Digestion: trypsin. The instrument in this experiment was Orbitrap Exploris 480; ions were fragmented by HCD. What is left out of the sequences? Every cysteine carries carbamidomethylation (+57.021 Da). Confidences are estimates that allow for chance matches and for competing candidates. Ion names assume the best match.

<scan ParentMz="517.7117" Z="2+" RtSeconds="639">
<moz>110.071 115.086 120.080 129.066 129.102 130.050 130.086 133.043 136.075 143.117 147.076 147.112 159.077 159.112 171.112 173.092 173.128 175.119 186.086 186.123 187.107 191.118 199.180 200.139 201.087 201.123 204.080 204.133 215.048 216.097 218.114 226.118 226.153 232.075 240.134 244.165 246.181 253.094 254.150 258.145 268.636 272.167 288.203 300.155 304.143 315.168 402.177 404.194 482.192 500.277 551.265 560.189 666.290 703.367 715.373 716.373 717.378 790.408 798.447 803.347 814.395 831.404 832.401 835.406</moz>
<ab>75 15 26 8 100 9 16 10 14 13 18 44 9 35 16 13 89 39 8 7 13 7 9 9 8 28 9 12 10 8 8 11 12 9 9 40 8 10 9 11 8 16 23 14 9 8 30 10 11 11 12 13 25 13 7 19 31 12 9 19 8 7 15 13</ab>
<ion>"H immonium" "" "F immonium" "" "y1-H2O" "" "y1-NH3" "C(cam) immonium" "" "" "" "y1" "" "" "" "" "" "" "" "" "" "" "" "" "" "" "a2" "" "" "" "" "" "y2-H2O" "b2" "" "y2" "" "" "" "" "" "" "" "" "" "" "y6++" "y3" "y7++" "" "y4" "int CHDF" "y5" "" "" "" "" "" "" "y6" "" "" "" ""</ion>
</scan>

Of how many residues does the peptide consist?
8 residues long.

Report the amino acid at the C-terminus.
K, lysine.

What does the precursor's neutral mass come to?
1033.409 Da; that is (m/z − 1.00728) times 2.

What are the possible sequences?
ACHDFCPK
Match probability: 99%

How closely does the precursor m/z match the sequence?
The deviation from the calculated m/z of 517.7128 is -2.1 ppm.